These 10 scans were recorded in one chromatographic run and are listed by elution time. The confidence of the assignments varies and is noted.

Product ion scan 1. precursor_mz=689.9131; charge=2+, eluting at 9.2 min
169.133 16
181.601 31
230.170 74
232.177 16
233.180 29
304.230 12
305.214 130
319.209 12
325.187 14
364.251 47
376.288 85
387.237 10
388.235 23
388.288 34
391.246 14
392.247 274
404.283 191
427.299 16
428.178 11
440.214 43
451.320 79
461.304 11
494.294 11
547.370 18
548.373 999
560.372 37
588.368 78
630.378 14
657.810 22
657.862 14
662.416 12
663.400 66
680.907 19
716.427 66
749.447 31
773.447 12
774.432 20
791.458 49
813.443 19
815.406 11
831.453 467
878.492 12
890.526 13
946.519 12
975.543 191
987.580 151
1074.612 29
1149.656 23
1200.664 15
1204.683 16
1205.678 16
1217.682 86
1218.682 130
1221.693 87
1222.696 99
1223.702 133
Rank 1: [+304.2071]-VPESNPK[+304.2071]
Certainty: highly likely
Molecular formula: C49[13C]14H105N11[15N]4O18 | Intensity explained: 54% | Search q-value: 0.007 | From protein: Cell adhesion molecule-related/down-regulated by oncogenes (Cdon, Q32MD9) | Order not shown by the fragments: none
Ion assignments:
ion	m/z
y1	451.320
y2	548.373
y3	662.416
y4	749.447
y5	878.492
y6	975.543
b1	404.283
b3	630.378
b5	831.453
b5-H2O	813.443
a1	376.288
p-H2O++	680.907
internal PESN	428.178
intact tag	305.214

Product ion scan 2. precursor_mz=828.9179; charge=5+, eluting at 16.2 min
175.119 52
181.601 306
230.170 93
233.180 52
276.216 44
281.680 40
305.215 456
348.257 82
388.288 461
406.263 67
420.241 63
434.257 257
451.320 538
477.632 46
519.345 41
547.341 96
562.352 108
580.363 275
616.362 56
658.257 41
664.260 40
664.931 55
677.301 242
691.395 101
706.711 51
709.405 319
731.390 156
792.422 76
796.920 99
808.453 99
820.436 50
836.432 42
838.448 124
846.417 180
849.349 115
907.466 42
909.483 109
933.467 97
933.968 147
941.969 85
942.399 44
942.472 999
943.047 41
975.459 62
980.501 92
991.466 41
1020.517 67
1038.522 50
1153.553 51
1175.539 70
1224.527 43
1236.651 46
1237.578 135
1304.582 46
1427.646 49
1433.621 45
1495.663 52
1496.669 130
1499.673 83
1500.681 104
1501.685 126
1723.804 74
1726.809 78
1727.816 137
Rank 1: none found

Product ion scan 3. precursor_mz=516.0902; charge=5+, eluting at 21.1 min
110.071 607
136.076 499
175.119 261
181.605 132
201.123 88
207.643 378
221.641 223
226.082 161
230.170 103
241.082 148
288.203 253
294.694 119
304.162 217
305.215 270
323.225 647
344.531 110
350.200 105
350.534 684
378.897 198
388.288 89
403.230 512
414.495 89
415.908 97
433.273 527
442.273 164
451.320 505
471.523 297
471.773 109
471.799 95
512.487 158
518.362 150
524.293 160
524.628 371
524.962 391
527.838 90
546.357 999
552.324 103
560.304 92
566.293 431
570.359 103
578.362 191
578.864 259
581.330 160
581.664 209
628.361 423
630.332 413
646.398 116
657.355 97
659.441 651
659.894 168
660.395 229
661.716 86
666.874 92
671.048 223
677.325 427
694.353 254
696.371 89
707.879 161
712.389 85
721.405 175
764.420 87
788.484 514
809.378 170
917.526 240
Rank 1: unknown

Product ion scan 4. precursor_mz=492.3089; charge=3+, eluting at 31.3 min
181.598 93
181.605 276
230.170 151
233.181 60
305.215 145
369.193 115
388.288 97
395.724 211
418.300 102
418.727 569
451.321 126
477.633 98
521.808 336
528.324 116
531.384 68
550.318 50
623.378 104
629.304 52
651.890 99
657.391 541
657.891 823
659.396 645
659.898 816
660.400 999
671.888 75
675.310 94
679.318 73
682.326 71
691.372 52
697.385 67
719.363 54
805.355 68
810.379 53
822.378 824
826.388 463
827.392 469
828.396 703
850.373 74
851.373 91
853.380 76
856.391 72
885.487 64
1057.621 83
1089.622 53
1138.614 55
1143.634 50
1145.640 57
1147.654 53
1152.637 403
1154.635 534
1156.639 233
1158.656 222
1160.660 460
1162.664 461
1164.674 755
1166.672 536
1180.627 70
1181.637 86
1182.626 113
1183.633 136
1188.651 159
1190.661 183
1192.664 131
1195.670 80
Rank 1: no reliable match

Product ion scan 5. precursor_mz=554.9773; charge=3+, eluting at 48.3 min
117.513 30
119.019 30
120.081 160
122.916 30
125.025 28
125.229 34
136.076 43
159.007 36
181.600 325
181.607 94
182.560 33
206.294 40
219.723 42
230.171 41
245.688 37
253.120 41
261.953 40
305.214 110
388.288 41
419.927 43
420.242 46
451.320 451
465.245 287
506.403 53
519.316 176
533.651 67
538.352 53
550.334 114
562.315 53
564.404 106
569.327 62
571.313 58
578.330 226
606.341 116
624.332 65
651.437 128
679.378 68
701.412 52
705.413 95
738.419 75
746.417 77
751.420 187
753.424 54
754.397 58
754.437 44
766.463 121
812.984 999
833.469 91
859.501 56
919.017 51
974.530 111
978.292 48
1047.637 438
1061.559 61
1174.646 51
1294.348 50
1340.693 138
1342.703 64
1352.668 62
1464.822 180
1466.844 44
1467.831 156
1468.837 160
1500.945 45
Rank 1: unknown

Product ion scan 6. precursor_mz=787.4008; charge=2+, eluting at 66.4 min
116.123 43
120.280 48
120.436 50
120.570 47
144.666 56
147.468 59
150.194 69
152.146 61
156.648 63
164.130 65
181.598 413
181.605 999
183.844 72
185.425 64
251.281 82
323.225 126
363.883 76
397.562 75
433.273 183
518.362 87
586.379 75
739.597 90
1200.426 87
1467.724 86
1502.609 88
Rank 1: no reliable match

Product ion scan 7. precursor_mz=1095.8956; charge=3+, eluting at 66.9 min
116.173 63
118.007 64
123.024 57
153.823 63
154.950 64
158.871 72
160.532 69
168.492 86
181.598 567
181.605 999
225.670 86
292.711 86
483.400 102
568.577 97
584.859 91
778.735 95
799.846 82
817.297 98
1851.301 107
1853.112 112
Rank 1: none found

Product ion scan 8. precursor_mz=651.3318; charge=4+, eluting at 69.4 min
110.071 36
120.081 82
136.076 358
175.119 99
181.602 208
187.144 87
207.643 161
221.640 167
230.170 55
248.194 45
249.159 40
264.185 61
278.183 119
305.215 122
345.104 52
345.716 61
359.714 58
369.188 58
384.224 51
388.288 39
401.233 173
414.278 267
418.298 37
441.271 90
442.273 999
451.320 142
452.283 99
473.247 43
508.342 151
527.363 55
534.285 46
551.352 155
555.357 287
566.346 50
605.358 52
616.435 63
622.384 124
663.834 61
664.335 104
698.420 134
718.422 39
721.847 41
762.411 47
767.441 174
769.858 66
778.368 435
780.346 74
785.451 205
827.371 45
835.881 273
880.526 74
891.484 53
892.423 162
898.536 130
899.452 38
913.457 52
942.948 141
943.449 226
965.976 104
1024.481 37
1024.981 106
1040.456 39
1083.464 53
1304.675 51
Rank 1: no peptide assigned

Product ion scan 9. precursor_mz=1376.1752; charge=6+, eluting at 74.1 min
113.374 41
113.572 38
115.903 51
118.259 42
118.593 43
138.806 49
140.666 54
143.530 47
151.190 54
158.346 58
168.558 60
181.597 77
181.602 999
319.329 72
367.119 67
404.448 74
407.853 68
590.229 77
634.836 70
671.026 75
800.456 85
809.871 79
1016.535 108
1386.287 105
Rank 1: unknown

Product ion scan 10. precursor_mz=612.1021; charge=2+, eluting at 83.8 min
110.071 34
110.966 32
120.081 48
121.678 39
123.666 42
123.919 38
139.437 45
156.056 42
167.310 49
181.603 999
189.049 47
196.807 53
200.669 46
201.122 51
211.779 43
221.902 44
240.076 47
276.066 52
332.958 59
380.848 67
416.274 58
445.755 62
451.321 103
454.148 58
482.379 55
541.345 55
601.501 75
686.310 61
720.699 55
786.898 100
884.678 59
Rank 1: no confident match

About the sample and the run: This sample is of Mus musculus origin. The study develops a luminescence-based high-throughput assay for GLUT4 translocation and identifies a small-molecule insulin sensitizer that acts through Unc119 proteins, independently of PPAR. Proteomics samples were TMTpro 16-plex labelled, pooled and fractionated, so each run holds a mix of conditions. Reduction, alkylation, SP3 cleanup, trypsin/Lys-C digestion, TMTpro-16plex labelling, pooling, basic pH reverse-phase fractionation (24 fractions, 12 analysed), stage-tip desalting, LC-MS/MS on Orbitrap Eclipse. Sample conditions: multiplex: pooled TMTpro-16plex channels of mixed experimental conditions. Peptides were produced with trypsin as the protease. The peptide ions were fragmented by HCD; the mass spectrometer was Orbitrap Eclipse.